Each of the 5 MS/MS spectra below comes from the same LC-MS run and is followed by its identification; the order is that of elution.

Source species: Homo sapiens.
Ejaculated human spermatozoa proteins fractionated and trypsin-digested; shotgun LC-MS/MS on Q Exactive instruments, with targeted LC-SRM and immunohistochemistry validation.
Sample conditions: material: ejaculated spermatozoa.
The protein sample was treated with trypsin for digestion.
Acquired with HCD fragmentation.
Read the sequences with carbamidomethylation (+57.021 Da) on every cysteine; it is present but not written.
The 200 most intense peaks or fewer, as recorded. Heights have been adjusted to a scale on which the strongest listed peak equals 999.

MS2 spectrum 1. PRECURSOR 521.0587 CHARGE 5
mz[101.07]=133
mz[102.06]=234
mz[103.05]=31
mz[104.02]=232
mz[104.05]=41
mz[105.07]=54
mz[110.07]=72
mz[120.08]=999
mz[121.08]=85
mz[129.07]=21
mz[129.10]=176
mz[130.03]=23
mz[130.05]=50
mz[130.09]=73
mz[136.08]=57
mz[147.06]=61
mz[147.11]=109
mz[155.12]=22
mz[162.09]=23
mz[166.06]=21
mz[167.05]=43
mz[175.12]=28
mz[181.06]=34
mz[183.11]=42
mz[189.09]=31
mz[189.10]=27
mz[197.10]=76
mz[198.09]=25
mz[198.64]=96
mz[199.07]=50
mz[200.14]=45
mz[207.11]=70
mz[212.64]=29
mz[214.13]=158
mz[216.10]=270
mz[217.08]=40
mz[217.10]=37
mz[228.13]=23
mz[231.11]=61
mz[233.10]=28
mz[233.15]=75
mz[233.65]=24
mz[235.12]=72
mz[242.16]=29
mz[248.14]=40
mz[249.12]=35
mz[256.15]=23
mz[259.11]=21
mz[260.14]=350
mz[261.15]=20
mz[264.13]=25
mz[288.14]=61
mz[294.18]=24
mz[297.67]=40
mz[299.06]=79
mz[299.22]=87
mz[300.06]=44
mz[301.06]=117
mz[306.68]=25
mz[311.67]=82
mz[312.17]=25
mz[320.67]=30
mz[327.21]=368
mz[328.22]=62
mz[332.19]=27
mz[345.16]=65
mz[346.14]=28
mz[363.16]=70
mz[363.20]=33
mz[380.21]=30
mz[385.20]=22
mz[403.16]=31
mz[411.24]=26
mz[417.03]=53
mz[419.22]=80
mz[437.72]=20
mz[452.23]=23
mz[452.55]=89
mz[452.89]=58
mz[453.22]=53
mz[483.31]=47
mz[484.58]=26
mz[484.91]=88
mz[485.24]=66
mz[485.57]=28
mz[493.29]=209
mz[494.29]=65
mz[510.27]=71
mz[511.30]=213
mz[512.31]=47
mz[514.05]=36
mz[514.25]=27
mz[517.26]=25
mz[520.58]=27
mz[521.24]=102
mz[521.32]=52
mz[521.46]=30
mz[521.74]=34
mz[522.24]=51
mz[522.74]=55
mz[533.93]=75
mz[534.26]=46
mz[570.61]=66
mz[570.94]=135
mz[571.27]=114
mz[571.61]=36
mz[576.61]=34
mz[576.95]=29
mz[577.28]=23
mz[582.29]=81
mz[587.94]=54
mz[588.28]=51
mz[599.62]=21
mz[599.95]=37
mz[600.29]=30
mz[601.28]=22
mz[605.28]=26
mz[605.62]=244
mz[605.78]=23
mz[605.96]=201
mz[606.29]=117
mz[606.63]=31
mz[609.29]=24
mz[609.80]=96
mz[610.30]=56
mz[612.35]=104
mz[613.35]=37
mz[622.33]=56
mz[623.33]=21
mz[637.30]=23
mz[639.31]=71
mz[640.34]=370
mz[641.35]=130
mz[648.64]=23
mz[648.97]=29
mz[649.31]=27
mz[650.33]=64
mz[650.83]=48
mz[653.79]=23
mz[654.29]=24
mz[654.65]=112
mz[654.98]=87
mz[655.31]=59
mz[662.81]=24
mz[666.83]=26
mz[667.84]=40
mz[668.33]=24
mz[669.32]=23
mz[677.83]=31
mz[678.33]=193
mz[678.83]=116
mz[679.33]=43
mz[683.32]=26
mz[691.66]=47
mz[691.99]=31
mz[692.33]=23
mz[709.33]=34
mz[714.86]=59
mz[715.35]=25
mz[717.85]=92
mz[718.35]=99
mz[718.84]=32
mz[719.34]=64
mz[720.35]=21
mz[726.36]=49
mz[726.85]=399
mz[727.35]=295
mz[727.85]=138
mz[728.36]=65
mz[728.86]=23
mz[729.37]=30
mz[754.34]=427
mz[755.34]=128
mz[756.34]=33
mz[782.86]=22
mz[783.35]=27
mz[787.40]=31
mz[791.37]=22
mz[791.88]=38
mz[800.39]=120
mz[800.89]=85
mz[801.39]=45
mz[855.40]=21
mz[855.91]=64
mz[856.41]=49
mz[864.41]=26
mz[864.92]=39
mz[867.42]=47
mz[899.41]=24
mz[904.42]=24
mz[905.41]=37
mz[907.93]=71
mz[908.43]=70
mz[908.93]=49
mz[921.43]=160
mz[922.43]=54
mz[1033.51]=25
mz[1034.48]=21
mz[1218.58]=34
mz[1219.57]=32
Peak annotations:
147.11 y1
332.19 y3
419.22 y4
582.29 y5
905.41 y8
1033.51 y9
517.26 y9^2
1218.58 y11
609.80 y11^2
678.33 y12^2
452.55 y12^3
726.85 y13^2
484.91 y13^3
800.39 y14^2
533.93 y14^3
576.61 y15^3
907.93 y16^2
605.62 y16^3
654.65 y17^3
214.13 b2
327.21 b3
212.64 b4^2
511.30 b5
256.15 b5^2
640.34 b6
320.67 b6^2
437.72 b8^2
129.10 y1-H2O
130.09 y1-NH3
669.32 y12-H2O^2
717.85 y13-H2O^2
718.35 y13-NH3^2
791.88 y14-NH3^2
855.91 y15-NH3^2
899.41 y16-NH3^2
197.10 b2-NH3
493.29 b5-H2O
622.33 b6-H2O
311.67 b6-H2O^2
385.20 b7-H2O^2
299.22 a3
483.31 a5
612.35 a6
189.09 internal SE-CO
198.09 internal SQ-H2O
199.07 internal SE-H2O
216.10 internal SQ
217.08 internal SE
235.12 internal PH
452.23 internal KGQ(deam)H
101.07 immonium Q
102.06 immonium E
110.07 immonium H
120.08 immonium F
136.08 immonium Y
121.08 immonium F iso1
217.10 internal SQ iso1
312.17 b6-H2O^2 iso1
328.22 b3 iso1
452.89 y12^3 iso1
453.22 y12^3 iso2
485.24 y13^3 iso1
485.57 y13^3 iso2
494.29 b5-H2O iso1
512.31 b5 iso1
534.26 y14^3 iso1
576.95 y15^3 iso1
577.28 y15^3 iso2
605.96 y16^3 iso1
606.29 y16^3 iso2
606.63 y16^3 iso3
610.30 y11^2 iso1
613.35 a6 iso1
623.33 b6-H2O iso1
641.35 b6 iso1
654.98 y17^3 iso1
655.31 y17^3 iso2
678.83 y12^2 iso1
679.33 y12^2 iso2
727.35 y13^2 iso1
727.85 y13^2 iso2
728.36 y13^2 iso3
800.89 y14^2 iso1
801.39 y14^2 iso2
856.41 y15-NH3^2 iso1
908.43 y16^2 iso1
1219.57 y11 iso1
Call: GRLPSEFSQFPHGQKGQ(deam)HYSGQK
Confidence in the match: 95%
Next best: GRLPSEFSQFPHGQ(deam)KGQHYSGQK [5%]
Same sequence; the site is what is uncertain.

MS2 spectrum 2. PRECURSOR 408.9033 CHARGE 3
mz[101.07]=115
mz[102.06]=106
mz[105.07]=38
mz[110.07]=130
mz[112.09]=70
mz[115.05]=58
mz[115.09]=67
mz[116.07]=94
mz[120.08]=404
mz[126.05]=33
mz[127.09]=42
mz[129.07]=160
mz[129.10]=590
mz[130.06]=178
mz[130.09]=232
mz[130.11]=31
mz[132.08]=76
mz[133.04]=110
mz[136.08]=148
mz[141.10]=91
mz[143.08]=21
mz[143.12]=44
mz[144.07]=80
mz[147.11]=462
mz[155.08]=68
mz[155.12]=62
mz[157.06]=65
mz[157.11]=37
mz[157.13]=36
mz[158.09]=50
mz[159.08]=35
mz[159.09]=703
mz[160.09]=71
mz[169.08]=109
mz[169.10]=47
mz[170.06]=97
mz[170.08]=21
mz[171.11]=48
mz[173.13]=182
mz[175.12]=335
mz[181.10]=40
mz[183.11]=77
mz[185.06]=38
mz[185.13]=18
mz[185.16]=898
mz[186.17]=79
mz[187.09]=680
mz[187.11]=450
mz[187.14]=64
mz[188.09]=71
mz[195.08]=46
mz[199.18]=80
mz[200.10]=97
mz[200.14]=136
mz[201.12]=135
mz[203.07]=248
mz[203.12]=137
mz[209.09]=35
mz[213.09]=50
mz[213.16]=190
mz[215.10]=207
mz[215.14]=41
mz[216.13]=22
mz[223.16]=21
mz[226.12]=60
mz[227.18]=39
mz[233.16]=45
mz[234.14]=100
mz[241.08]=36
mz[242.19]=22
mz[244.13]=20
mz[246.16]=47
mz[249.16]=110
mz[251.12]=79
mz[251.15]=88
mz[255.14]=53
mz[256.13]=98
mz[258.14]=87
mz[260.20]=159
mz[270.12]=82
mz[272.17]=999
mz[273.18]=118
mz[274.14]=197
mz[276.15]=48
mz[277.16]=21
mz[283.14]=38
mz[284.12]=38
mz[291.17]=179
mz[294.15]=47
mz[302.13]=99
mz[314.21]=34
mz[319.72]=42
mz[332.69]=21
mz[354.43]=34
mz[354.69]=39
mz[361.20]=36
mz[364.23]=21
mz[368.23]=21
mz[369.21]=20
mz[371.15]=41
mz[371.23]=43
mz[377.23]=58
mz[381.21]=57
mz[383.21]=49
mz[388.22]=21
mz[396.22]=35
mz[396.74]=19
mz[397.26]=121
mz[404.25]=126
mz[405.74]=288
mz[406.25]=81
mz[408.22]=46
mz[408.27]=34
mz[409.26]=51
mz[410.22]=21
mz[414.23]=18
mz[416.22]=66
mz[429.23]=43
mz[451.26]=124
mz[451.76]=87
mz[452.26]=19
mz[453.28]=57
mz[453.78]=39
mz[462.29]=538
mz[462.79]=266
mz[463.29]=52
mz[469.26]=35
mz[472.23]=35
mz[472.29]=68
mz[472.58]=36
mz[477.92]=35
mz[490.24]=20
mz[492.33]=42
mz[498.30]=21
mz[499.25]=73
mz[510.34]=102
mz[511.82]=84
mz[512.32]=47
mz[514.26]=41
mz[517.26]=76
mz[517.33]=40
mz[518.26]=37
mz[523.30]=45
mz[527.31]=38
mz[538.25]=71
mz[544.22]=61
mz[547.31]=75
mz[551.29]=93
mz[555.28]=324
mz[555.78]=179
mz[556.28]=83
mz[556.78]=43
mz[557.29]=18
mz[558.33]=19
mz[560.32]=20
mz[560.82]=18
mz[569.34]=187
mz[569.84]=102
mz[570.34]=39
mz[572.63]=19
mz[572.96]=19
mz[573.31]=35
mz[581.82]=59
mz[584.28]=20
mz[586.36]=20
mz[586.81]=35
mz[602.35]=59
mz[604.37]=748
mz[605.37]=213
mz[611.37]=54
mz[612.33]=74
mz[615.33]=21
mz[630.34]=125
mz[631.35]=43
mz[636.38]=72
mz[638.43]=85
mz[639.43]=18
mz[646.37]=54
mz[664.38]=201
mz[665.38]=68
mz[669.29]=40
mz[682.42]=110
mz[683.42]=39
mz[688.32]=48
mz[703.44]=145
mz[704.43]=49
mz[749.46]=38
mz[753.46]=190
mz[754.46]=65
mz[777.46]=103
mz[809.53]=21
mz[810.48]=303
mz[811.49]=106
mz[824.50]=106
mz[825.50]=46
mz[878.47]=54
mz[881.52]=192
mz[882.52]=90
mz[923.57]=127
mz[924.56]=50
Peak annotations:
147.11 y1
260.20 y2
397.26 y3
510.34 y4
638.43 y5
319.72 y5^2
753.46 y6
377.23 y6^2
810.48 y7
405.74 y7^2
923.57 y8
462.29 y8^2
511.82 y9^2
569.34 y10^2
203.07 b2
302.13 b3
129.10 y1-H2O
130.09 y1-NH3
242.19 y2-H2O
492.33 y4-H2O
368.23 y6-H2O^2
396.74 y7-H2O^2
453.28 y8-H2O^2
185.06 b2-H2O
284.12 b3-H2O
274.14 a3
364.23 internal LHI
414.23 internal LGDK
110.07 immonium H
130.11 y1-H2O iso1
406.25 y7^2 iso1
453.78 y8-H2O^2 iso1
462.79 y8^2 iso1
463.29 y8^2 iso2
512.32 y9^2 iso1
569.84 y10^2 iso1
570.34 y10^2 iso2
639.43 y5 iso1
754.46 y6 iso1
811.49 y7 iso1
Call: SN(deam)VLGDKLHIK
Confidence in the match: 99%
Next best: n/a

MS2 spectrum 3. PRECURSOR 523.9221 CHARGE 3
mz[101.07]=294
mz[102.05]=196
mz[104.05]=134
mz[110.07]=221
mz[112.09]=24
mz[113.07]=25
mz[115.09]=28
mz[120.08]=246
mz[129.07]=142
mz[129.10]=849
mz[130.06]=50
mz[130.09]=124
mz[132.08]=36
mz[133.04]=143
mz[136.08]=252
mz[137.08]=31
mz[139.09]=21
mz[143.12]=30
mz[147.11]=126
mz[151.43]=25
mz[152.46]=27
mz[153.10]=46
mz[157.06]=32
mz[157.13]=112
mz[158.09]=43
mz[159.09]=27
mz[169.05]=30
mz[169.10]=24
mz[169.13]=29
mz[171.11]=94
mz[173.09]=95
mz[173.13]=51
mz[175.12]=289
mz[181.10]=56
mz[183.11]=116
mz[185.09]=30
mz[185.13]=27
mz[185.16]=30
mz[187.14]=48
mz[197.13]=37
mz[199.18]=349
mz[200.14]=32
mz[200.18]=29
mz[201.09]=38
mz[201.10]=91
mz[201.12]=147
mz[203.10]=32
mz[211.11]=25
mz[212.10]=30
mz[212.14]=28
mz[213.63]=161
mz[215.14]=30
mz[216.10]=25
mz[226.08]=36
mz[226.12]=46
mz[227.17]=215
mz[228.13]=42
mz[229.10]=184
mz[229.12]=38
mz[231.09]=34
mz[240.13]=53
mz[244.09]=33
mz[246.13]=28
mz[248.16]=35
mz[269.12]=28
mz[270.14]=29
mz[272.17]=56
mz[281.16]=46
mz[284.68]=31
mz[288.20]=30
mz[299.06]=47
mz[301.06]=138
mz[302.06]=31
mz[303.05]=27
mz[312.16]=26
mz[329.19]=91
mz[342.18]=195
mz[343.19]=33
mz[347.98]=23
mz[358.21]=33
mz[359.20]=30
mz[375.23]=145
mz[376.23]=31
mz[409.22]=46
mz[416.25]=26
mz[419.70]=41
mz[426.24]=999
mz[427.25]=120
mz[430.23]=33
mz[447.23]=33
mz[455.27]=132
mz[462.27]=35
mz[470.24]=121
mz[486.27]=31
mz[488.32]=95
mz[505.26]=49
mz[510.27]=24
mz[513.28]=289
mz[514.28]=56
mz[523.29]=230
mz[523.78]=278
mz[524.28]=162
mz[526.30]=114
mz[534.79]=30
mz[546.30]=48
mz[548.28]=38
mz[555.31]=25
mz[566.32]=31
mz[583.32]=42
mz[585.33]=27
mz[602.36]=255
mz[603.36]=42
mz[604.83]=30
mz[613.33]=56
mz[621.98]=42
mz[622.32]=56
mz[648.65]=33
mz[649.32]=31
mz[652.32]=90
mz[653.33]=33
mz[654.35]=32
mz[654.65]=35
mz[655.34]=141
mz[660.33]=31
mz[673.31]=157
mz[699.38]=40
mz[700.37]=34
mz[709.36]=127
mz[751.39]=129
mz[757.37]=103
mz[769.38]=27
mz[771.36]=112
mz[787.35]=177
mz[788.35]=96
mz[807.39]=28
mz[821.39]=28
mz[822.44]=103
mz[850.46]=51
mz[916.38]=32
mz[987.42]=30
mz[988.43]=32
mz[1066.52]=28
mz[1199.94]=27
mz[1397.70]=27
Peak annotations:
175.12 y1
272.17 y2
329.19 y3
426.24 y4
213.63 y4^2
513.28 y5
673.31 y6
787.35 y7
916.38 y8
129.07 b2
226.12 b3
470.24 b5
583.32 b6
158.09 y1-NH3
312.16 y3-NH3
409.22 y4-NH3
101.07 a2
342.18 internal PML
455.27 internal PMLL
526.30 internal PMLLA
655.34 internal PMLLAE
102.05 immonium E
104.05 immonium M
112.09 immonium R-NH3
133.04 immonium C(cam)
343.19 internal PML iso1
427.25 y4 iso1
514.28 y5 iso1
788.35 y7 iso1
Call: GAPMLLAENCSPGPR
Confidence in the match: 99%
Next best: n/a

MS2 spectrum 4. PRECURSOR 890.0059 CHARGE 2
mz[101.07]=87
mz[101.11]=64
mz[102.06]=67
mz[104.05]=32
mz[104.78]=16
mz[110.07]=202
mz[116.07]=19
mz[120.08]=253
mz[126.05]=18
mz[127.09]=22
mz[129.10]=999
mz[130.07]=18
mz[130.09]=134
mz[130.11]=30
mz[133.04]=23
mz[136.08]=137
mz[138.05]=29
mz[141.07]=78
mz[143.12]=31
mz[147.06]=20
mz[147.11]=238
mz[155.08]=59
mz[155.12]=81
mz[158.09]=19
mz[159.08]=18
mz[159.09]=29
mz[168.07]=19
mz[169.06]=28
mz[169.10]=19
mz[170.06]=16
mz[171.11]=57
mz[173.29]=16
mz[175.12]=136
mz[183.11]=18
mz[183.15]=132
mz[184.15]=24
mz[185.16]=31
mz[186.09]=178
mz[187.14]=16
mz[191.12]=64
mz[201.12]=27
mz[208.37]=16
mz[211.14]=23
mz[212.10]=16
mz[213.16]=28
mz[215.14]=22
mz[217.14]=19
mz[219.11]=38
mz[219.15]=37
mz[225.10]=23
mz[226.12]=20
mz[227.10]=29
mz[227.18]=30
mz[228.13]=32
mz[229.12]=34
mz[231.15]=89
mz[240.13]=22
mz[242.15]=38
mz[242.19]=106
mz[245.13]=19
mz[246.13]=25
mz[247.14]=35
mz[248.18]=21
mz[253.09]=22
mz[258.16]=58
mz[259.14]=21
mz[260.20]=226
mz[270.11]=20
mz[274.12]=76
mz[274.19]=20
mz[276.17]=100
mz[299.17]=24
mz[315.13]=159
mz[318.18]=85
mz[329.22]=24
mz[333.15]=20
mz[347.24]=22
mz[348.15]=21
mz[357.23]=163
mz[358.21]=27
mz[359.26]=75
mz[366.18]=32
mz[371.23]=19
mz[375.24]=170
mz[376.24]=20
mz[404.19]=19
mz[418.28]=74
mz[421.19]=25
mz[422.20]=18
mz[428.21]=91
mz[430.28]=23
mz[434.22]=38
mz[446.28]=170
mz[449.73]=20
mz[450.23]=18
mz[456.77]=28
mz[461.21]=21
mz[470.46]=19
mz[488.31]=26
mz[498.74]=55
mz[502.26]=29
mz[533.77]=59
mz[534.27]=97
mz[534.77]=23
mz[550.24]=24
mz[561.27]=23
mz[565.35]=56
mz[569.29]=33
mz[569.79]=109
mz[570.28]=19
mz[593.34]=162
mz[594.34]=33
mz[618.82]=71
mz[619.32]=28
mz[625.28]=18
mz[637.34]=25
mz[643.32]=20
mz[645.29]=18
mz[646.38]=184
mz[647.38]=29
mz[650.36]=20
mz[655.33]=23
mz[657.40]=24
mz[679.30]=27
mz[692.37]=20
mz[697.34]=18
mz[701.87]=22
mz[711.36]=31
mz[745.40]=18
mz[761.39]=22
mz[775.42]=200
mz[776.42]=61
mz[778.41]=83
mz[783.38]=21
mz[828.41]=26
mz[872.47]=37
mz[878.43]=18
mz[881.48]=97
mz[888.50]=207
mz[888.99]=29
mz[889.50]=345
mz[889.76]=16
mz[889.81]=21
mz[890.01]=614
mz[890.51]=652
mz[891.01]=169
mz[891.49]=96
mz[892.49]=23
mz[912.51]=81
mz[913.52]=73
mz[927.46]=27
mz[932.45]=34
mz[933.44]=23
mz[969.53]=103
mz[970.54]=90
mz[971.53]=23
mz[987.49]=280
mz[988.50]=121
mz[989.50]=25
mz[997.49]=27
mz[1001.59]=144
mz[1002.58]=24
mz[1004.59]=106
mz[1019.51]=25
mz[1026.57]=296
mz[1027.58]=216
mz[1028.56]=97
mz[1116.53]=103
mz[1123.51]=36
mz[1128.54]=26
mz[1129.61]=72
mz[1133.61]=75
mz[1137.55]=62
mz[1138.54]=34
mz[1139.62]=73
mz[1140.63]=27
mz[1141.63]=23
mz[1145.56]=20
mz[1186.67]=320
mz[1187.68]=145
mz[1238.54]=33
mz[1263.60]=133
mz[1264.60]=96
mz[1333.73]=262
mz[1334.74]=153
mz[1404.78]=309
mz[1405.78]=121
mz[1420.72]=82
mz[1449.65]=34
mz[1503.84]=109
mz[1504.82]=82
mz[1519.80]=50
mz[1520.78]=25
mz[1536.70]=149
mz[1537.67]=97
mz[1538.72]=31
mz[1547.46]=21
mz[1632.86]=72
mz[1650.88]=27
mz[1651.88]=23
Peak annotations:
147.11 y1
260.20 y2
359.26 y3
488.31 y4
646.38 y6
775.42 y7
1001.59 y9
1186.67 y11
1333.73 y12
1404.78 y13
1503.84 y14
276.17 b2
375.24 b3
446.28 b4
593.34 b5
650.36 b6
1004.59 b9
1519.80 b14
129.10 y1-H2O
130.09 y1-NH3
242.19 y2-H2O
258.16 b2-H2O
259.14 b2-NH3
357.23 b3-H2O
358.21 b3-NH3
761.39 b7-NH3
701.87 b13-H2O^2
101.11 a1
248.18 a2
347.24 a3
418.28 a4
565.35 a5
890.01 prec^2
299.17 internal GQL
318.18 internal FVA
333.15 internal FGQ
404.19 internal AFGQ
101.07 immonium Q
102.06 immonium E
120.08 immonium F
130.11 y1-H2O iso1
376.24 b3 iso1
594.34 b5 iso1
647.38 y6 iso1
776.42 y7 iso1
890.51 prec^2 iso1
891.01 prec^2 iso2
1187.68 y11 iso1
1334.74 y12 iso1
1405.78 y13 iso1
Call: KFVAFGQLIEGTEVLK
Confidence in the match: 99%
Next best: n/a

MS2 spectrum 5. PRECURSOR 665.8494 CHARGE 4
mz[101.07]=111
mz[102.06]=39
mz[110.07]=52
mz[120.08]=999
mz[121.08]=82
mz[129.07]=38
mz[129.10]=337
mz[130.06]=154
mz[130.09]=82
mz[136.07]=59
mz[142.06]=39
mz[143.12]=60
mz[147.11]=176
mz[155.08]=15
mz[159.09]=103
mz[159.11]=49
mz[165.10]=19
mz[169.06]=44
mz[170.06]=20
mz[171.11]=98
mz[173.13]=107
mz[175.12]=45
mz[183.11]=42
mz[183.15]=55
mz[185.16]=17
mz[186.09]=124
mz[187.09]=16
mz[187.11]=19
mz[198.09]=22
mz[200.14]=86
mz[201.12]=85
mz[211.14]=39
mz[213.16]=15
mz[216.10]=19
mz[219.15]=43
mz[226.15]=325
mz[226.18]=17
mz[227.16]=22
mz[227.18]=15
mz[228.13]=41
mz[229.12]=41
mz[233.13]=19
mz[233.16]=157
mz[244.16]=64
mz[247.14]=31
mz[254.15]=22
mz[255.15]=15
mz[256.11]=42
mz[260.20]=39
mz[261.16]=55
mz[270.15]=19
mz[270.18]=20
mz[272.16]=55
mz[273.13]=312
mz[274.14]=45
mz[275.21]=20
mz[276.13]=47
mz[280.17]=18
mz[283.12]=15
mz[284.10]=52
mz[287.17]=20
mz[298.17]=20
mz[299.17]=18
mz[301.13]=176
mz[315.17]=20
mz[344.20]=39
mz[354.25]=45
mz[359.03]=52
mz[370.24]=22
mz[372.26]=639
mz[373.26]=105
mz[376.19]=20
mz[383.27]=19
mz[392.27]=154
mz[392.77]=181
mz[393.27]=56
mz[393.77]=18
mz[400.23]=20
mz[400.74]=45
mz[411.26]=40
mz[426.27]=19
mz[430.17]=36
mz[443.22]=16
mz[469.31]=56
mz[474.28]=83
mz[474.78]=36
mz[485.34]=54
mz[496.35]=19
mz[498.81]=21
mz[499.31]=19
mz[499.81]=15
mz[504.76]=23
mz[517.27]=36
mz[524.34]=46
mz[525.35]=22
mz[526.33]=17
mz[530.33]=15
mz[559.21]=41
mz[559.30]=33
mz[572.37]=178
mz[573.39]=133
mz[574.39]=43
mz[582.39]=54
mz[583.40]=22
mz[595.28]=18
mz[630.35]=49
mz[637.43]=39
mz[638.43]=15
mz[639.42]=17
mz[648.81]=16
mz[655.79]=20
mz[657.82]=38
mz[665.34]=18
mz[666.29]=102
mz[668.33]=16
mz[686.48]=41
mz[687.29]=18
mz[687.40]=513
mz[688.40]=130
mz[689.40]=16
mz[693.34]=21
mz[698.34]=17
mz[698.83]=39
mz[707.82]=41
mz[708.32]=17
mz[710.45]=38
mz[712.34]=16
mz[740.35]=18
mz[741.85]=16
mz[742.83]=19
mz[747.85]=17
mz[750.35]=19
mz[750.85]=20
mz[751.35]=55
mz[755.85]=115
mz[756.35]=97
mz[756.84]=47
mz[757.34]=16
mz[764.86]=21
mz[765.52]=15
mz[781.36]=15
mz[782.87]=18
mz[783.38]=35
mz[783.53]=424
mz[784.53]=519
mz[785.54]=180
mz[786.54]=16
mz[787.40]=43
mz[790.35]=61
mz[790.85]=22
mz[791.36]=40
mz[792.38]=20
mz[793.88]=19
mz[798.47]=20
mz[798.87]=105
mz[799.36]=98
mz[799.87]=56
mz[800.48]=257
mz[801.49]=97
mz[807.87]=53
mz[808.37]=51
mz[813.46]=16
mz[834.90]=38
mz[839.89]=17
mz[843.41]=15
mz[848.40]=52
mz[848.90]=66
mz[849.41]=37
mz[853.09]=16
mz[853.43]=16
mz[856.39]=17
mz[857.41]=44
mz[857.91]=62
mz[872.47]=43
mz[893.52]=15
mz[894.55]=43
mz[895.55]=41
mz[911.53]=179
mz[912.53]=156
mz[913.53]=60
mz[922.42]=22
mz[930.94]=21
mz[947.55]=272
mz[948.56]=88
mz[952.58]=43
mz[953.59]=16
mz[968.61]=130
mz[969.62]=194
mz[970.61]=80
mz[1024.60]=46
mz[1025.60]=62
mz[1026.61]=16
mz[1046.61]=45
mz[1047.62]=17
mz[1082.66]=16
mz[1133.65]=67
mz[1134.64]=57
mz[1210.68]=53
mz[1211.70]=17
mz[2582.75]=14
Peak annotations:
147.11 y1
275.21 y2
372.26 y3
485.34 y4
572.37 y5
687.40 y6
344.20 y6^2
800.48 y7
400.74 y7^2
947.55 y8
474.28 y8^2
1046.61 y9
1133.65 y10
301.13 b2
430.17 b3
559.21 b4
707.82 b11^2
807.87 b13^2
857.41 b14^2
930.94 b15^2
129.10 y1-H2O
130.09 y1-NH3
354.25 y3-H2O
283.12 b2-H2O
284.10 b2-NH3
655.79 b10-NH3^2
755.85 b12-NH3^2
798.87 b13-H2O^2
799.36 b13-NH3^2
848.40 b14-H2O^2
848.90 b14-NH3^2
922.42 b15-NH3^2
273.13 a2
159.11 internal SV-CO
173.13 internal SL-CO
183.11 internal SL-H2O
183.15 internal IP-CO
187.11 internal SV
198.09 internal QS-H2O
201.12 internal SL
211.14 internal IP
216.10 internal QS
219.15 internal VF-CO
226.15 internal PK
229.12 internal EV
233.16 internal FI-CO
247.14 internal VF
261.16 internal FI
276.13 internal FQ
280.17 internal SIP-H2O
298.17 internal SIP
376.19 internal FID
426.27 internal SIPK
101.07 immonium Q
102.06 immonium E
110.07 immonium H
120.08 immonium F
159.09 immonium W
121.08 immonium F iso1
227.16 internal PK iso1
274.14 a2 iso1
373.26 y3 iso1
474.78 y8^2 iso1
688.40 y6 iso1
689.40 y6 iso2
708.32 b11^2 iso1
756.35 b12-NH3^2 iso1
801.49 y7 iso1
808.37 b13^2 iso1
857.91 b14^2 iso1
948.56 y8 iso1
1047.62 y9 iso1
Call: NWEEVHKEFQSLSVFIDSIPKK
Confidence in the match: 99%
Next best: n/a